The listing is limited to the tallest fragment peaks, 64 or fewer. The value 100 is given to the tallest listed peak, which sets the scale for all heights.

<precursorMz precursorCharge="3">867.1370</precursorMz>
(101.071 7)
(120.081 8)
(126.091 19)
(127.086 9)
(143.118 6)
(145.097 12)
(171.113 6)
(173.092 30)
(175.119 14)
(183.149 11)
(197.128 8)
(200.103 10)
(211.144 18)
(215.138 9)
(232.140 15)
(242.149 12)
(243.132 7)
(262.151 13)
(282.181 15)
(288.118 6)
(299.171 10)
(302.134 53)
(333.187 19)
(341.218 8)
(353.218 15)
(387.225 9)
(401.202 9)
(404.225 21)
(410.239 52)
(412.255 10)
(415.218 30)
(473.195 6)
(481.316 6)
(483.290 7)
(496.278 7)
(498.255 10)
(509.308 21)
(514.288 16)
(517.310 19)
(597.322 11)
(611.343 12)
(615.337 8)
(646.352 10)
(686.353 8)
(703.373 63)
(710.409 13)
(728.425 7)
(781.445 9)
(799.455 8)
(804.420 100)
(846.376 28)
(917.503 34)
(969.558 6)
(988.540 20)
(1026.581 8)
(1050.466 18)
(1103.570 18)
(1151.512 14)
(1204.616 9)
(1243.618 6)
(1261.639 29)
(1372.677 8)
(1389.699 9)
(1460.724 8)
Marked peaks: Q immonium (101.071) | K(ac)-NH3 immonium (126.091) | K(ac) immonium (143.118) | a2 (145.097) | int. GL (171.113) | b2 (173.092) | y1 (175.119) | int. TL-H2O (197.128) | int. AQ (200.103) | int. TL (215.138) | int. AK(ac) (242.149) | int. EI (243.132) | y2 (262.151) | int. TDA (288.118) | int. AK(ac)G (299.171) | b3 (302.134) | y3 (333.187) | int. K(ac)GL (341.218) | a4 (387.225) | int. TDAI (401.202) | y4 (404.225) | int. LAK(ac)G (412.255) | b4 (415.218) | b5-H2O (496.278) | b5 (514.288) | y5 (517.310) | b6-H2O (597.322) | b6 (615.337) | y6 (646.352) | y7-NH3 (686.353) | y7 (703.373) | b7-H2O (710.409) | b7 (728.425) | b8-H2O (781.445) | b8 (799.455) | y8 (804.420) | y9 (917.503) | b9 (969.558) | y10 (988.540) | b10 (1026.581) | y11 (1103.570) | y12 (1204.616) | y13-H2O (1243.618) | y13 (1261.639) | y14-NH3 (1372.677) | y14 (1389.699) | y15 (1460.724)
Proposed peptide: TAEIVTLAK(ac)GLAQGTDAITGELAASR
Confidence: 0.99
Mods: acetylation on K9 | Elemental formula: C111H191N31O40 | Monoisotopic mass: 2598.3865 Da | Mass error: +1.0 ppm | Share of listed intensity explained: 74% | Bonds covered: 24 of 25 | Organism: Streptomyces coelicolor | Precursor neutral mass: 2598.389 Da

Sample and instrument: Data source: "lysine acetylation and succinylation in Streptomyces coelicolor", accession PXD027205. Sample from Streptomyces coelicolor. Recorded for this sample: strain: M145; material: mycelium cells; medium: TSB with 50 mM glucose; time: log phase, 2 days. enzyme=trypsin. Spectra were acquired by HCD fragmentation; the instrument was Q Exactive HF-X.